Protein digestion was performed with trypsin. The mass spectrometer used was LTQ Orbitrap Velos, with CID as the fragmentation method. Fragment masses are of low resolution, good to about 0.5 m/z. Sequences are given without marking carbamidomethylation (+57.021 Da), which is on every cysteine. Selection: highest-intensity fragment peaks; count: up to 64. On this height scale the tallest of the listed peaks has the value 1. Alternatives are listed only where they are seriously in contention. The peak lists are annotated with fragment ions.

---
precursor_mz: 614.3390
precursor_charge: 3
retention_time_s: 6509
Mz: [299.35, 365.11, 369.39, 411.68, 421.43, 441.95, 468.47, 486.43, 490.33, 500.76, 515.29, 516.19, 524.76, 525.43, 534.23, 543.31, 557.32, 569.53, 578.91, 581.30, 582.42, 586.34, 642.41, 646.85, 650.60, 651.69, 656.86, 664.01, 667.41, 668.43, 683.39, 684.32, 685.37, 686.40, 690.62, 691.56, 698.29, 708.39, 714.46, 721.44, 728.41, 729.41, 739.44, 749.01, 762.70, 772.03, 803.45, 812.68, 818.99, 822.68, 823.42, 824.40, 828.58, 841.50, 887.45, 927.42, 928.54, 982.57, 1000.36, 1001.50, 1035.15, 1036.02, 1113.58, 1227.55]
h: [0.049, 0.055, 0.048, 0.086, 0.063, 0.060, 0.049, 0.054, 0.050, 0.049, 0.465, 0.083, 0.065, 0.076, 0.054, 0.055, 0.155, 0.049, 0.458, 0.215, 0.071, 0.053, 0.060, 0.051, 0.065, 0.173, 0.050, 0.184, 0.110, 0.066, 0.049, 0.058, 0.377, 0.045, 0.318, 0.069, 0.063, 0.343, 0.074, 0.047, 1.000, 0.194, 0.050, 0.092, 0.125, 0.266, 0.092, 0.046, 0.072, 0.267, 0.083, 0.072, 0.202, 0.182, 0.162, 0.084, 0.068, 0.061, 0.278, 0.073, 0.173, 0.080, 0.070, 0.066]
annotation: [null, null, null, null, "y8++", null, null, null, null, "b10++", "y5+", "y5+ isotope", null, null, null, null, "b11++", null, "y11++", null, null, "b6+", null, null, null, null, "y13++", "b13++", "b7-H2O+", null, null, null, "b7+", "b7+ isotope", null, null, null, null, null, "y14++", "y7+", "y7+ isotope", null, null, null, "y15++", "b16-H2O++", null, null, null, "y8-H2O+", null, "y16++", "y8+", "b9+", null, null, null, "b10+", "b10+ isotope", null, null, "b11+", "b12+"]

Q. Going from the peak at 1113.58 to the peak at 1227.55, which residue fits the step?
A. The two peaks differ by 113.97; this matches asparagine (N), residue mass 114.04.

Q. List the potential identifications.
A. GQLTEGVSDLINVPTVAK
ID confidence: 99%
Not ruled out: none

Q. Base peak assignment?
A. Peak m/z 728.41 -> y7+: the last 7 residues (NVPTVAK), charge 1+.

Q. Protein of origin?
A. Ferritin heavy chain (Fer1HCH, Q7KRU8), residues 102 to 119; it is shared, with other genes numbering 1.